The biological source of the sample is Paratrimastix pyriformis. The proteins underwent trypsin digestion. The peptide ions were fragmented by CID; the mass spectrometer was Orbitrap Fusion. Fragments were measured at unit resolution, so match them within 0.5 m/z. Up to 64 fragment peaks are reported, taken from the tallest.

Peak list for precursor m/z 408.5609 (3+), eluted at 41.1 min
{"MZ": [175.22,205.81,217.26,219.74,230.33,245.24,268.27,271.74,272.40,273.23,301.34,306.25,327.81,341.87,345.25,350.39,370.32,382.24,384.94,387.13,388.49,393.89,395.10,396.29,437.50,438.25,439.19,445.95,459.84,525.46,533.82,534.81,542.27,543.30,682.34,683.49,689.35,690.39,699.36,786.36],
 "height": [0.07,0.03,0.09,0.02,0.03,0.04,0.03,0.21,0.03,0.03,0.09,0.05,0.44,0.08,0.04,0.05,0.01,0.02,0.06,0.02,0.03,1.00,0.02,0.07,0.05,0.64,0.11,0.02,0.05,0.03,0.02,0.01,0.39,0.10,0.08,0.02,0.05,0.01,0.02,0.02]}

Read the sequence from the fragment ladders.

The precursor m/z of 408.5609 at charge 3+ translates to a neutral mass of 1222.661 Da.

y ladder from the C-terminus, baseline water + proton = 19.018:
y1 175.22: +156.20 = R
y2 306.25: +131.03 = M
y4 542.27: +236.02 = perhaps H + V (order unknown)
y5 689.35: +147.08 = F
y6 786.36: +97.01 = P
Delta (MH+ - last y): 437.31 = perhaps A + H, after taking off the terminal +229.16 (order unknown)

b series, N-terminal end first, starting from the mass of a proton (1.007):
b1 301.34: +300.33 = A with the terminal +229.16
b2 438.25: +136.91 = H
b4 682.34: +244.09 = perhaps D + E, or F + P, or L/I + M, or M(+15.99) + P (order unknown)

Result: (tmt)-AHPF[236.02]MR, incomplete where a mass is shown.

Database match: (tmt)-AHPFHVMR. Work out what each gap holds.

HV weighs 236.127, for the gap of 236.02.
The peptide's calculated mass is 1222.660 Da.

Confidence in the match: 99%
Peak annotations: 175.22 (y1), 268.27 (b3²⁺), 271.74 (y4²⁺), 301.34 (b1), 306.25 (y2), 341.87 (b4²⁺), 345.25 (y5²⁺), 387.13 (y3-H2O), 393.89 (y6²⁺), 438.25 (b2), 439.19 (b2 isotope), 459.84 (b6²⁺), 525.46 (b7²⁺), 542.27 (y4), 543.30 (y4 isotope), 682.34 (b4), 683.49 (b4 isotope), 689.35 (y5), 690.39 (y5 isotope), 786.36 (y6)